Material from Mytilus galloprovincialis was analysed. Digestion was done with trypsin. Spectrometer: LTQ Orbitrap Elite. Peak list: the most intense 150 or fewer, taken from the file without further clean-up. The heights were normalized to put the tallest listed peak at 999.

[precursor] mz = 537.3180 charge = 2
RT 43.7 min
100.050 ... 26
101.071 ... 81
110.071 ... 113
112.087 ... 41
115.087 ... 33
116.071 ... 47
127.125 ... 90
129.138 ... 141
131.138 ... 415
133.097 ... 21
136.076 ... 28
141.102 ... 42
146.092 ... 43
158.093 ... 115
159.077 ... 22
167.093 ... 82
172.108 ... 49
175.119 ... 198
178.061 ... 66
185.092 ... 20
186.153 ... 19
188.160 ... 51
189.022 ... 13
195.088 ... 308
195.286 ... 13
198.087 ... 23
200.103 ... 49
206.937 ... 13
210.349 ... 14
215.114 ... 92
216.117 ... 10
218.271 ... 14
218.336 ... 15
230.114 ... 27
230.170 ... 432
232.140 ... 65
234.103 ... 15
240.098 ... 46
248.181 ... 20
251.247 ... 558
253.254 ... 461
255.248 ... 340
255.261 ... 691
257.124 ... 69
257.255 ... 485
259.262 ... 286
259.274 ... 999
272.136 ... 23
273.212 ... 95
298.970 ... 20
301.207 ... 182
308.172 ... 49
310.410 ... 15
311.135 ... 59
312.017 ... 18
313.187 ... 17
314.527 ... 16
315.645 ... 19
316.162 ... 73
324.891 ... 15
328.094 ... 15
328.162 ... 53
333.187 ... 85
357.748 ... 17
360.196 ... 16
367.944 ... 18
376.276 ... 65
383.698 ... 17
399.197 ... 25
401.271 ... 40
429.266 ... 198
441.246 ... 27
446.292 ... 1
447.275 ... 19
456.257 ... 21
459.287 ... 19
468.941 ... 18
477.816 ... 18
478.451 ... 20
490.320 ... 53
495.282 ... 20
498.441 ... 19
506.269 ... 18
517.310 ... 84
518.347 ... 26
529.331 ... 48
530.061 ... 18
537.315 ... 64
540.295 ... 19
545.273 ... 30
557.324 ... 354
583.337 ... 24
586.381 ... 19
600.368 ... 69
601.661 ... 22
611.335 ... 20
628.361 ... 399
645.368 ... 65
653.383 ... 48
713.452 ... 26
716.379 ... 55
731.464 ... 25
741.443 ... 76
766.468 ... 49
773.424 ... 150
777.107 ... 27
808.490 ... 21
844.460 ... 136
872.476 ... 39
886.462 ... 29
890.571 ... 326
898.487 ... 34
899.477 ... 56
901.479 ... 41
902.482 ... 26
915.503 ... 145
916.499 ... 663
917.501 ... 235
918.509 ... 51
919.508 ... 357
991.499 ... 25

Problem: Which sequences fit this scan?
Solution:
* (tmt)-AQQALTGR | confident, 99%

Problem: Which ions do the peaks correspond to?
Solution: 230.17 = whole tag; 131.14 = tag reporter; 628.36 = b4; 557.32 = b3; 175.12 = y1; 429.27 = b2; 301.21 = b1; 773.42 = y7; 129.14 = tag reporter; 158.09 = y1-NH3; 273.21 = a1; 215.11 = y2-NH3; 127.13 = tag reporter; 333.19 = y3; 517.31 = y5; 101.07 = Q immonium; 741.44 = b5; 316.16 = y3-NH3; 600.37 = a4; 232.14 = y2; 645.37 = y6; 537.32 = parent 2+; 328.16 = int(QQA); 529.33 = a3; 112.09 = R-NH3 immonium; 401.27 = a2; 441.25 = int(QQAL); 713.45 = a5; 611.34 = b4-NH3; 540.30 = b3-NH3; 313.19 = int(QAL); 216.12 = y2-NH3 isotope